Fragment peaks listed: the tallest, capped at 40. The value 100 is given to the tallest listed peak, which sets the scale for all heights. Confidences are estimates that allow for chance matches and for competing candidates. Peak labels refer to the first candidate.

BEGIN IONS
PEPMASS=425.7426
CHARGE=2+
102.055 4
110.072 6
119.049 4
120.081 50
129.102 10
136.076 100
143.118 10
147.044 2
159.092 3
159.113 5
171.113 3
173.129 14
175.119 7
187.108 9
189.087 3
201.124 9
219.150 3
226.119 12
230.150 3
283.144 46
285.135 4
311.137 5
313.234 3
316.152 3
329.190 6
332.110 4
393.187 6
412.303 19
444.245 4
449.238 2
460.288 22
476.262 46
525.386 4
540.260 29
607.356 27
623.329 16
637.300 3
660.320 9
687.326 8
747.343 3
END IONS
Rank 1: unknown
Precursor neutral mass: 849.471 Da

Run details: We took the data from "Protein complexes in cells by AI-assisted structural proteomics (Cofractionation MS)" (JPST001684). The sample originates from Bacillus subtilis subsp. subtilis str. 168. Recorded for this sample: strain: 168. The proteins were cleaved with trypsin. Spectra from Q Exactive.